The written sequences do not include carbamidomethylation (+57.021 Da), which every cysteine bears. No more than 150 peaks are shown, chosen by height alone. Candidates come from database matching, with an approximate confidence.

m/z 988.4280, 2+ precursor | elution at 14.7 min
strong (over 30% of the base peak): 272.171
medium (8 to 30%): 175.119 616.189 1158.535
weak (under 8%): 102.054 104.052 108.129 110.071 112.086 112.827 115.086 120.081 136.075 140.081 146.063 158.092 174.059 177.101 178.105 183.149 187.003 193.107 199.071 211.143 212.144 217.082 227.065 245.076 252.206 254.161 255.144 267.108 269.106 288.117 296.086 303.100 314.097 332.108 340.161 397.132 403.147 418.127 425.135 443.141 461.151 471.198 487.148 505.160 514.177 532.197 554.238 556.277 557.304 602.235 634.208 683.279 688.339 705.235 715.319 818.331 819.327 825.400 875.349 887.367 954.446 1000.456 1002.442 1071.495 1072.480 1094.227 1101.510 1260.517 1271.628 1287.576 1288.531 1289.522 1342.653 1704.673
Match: [Acetyl]-MEDSEALGFEHMGLDPR
Estimated confidence: almost certain, 99%
Mods: acetylation on the N-terminus; Chemical formula: C83H126N22O30S2; Bonds covered: 14 of 16; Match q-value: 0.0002; Residues whose order the peaks leave open: G13-D15
Annotation: 272.171: y2, 175.119: y1, 616.189: b5-H2O, 1158.535: y10, 418.127: b3, 487.148: b4-H2O, 245.076: int. ED, 705.235: b6, 314.097: int. EDS-H2O, 255.144: y2-NH3, 174.059: b1, 825.400: y7, 1704.673: b15, 505.160: b4, 954.446: y8, 634.208: b5, 1271.628: y11, 332.108: int. EDS, 199.071: int. SE-H2O, 217.082: int. SE, 303.100: b2, 557.304: y5, 688.339: y6, 146.063: a1, 1342.653: y12, 102.054: immonium E, 254.161: y2-H2O, 1101.510: y9, 288.117: int. SEA, 110.071: immonium H, 269.106: int. HM, 227.065: int. ED-H2O, 471.198: int. GFEH, 267.108: int. EH, 403.147: int. DSEA, 875.349: b8, 104.052: immonium M, 461.151: int. EDSE, 120.081: immonium F, 818.331: b7, 112.086: immonium R-NH3, 158.092: y1-NH3

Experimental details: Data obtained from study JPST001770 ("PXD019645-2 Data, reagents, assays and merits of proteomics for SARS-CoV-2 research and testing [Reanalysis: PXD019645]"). The enzyme used for digestion was trypsin. Instrument | Orbitrap Fusion Lumos.